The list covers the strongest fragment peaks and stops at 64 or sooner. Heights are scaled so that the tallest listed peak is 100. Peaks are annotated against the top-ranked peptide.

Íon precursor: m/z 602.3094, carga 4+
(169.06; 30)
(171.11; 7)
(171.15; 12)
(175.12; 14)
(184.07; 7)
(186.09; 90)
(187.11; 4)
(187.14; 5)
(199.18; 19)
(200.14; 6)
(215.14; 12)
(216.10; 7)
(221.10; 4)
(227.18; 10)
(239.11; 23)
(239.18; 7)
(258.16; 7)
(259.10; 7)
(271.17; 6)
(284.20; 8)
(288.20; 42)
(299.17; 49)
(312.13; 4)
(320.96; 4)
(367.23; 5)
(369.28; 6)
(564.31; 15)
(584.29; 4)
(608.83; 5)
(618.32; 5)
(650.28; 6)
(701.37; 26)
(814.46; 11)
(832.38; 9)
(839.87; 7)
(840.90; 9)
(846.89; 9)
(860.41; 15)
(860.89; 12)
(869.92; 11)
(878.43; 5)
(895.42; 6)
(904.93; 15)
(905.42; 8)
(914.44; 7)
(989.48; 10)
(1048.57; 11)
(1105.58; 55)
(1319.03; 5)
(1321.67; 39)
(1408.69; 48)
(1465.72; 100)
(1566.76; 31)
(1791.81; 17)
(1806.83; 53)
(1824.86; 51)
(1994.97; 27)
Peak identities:
169.06 → b2-NH3
171.11 → internal IG
175.12 → y1
186.09 → b2
199.18 → internal LI-CO
216.10 → internal NT
227.18 → internal LI
259.10 → internal SGN
271.17 → a3
284.20 → internal LIG
288.20 → y2
299.17 → b3
564.31 → y4
701.37 → y5
814.46 → y6
840.90 → y15^2
860.41 → y16-H2O^2
989.48 → y19-NH3^2
1048.57 → y8
1105.58 → y9
1321.67 → y11
1408.69 → y12
1465.72 → y13
1566.76 → y14
1824.86 → y17
1994.97 → y19
Peptide call: GQLIGLSGNTGSSEGPHLHFEIR
Match probability: 0.99
Other contenders: none
PTMs: none
Intensity explained: 72%
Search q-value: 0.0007
Stretches of unproven order: G1-Q2, G5-L6, S7-G8, S13-E14, P16-H17, F20-E21

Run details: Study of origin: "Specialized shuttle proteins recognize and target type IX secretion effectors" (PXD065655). Taxonomy: Flavobacterium johnsoniae. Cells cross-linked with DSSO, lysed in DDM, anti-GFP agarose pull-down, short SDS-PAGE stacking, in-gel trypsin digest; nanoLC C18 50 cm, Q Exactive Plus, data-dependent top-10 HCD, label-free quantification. Sample details: strain: CJ1827 (streptomycin-resistant derivative of ATCC 17061); material: cell lysate; medium: Casitone Yeast Extract (CYE); extract: anti-GFP co-immunoprecipitation after DSSO cross-linking. enzyme=trypsin. The peptides were measured on Q Exactive Plus. Note that fragments of known charge are reported as if singly charged.